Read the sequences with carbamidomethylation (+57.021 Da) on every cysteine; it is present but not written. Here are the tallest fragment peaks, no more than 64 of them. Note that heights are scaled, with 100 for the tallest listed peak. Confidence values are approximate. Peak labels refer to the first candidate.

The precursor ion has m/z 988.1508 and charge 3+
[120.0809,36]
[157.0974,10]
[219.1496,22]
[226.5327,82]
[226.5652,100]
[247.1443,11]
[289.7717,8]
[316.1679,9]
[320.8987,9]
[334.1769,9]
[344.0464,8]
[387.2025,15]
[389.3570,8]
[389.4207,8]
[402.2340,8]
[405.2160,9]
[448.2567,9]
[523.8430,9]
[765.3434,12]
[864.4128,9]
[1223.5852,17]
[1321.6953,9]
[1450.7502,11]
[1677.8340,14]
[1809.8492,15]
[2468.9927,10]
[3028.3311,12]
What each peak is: 448.2567 y4 | 1677.8340 y15 | 247.1443 b2 +FV | 334.1769 b3 +S | 405.2160 b4 +A | 316.1679 b3-H2O | 387.2025 b4-H2O | 219.1496 a2 | 120.0809 F immonium
Sequence: FVSAISYESAVMEVETEEALKNSPGFK (confidence 0.60)

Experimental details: Sample origin: Fomitopsis pinicola. The protease used was trypsin. Data were collected on Orbitrap Exploris 480.